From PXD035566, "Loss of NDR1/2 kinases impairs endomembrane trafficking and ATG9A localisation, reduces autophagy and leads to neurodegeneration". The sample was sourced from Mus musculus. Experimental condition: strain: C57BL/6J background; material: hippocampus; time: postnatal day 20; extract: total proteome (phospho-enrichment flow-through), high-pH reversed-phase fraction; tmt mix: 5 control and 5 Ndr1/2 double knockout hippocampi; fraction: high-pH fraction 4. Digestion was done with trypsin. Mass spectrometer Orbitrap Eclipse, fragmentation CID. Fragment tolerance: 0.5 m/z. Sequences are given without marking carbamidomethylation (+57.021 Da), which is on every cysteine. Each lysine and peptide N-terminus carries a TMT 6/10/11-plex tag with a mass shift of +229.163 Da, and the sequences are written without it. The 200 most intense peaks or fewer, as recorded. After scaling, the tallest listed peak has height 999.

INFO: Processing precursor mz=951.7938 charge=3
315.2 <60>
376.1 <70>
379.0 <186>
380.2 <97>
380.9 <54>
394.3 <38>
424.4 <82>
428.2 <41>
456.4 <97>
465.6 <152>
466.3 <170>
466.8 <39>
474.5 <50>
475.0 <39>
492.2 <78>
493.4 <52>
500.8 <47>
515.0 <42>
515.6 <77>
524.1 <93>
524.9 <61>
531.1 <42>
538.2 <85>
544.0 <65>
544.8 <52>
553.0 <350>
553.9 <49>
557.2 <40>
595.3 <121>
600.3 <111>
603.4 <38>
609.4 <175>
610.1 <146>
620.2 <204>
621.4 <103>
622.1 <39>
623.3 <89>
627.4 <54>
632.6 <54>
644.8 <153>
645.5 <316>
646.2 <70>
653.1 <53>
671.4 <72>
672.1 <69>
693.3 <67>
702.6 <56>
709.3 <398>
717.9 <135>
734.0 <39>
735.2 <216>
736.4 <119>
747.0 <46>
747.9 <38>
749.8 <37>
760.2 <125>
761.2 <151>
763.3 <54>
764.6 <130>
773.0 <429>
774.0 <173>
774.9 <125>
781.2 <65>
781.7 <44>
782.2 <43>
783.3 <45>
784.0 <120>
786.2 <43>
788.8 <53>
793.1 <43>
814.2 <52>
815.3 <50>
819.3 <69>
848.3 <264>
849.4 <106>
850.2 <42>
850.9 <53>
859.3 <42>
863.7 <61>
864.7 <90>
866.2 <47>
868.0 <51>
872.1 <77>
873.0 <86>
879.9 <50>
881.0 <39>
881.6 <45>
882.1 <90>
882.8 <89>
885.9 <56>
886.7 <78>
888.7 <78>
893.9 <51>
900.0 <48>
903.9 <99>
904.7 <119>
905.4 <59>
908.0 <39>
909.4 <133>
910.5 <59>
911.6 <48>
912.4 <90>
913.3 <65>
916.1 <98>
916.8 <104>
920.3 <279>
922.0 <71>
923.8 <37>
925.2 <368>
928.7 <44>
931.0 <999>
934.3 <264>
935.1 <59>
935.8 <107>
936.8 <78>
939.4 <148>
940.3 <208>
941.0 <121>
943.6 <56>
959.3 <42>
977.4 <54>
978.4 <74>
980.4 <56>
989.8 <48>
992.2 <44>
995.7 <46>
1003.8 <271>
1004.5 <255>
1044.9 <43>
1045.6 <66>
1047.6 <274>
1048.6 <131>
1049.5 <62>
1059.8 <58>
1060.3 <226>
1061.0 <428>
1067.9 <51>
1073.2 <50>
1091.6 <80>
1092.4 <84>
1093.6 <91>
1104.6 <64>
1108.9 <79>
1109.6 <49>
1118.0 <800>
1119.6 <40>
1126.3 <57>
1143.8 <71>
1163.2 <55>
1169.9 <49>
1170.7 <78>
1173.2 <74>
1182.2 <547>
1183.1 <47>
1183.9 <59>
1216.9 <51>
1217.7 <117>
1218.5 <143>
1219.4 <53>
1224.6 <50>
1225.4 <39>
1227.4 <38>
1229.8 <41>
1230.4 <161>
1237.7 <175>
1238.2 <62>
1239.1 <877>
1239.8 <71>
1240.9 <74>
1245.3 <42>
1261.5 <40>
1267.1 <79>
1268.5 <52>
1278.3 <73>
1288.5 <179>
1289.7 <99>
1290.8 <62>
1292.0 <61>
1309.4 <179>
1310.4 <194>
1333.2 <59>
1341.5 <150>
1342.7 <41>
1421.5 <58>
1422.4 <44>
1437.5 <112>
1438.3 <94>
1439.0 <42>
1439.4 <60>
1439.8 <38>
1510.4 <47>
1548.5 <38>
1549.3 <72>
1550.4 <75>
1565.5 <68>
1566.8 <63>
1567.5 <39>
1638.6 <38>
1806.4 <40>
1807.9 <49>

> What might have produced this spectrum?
{"YTEHSTVGLAQQW[+31.9898]DQLDQLGM[+15.9949]R": 0.90}

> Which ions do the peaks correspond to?
y3 at 379.0; y4 at 492.2; b7 2+ at 524.1; b8 2+ at 553.0; b9 2+ at 609.4; y5 at 620.2; y5 isotope at 621.4; b3 at 623.3; b10 2+ at 644.8; b11 2+ at 709.3; y6 at 735.2; b4 at 760.2; b12 2+ at 773.0; y7 at 848.3; y7 isotope at 849.4; b13-H2O 2+ at 873.0; b13 2+ at 882.1; y15 2+ at 903.9; a6 at 920.3; b14 2+ at 939.4; y17 2+ or b15 2+ at 1003.8; y18 2+ at 1047.6; b16 2+ at 1060.3; b17 2+ at 1118.0; b10 at 1288.5; y10 at 1309.4; y11 at 1437.5; y11 isotope at 1438.3; y12 at 1565.5

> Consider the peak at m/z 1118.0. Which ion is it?
m/z 1118.0 is labelled b17 2+, which refers to the first 17 residues (YTEHSTVGLAQQWDQLD), charge 2+.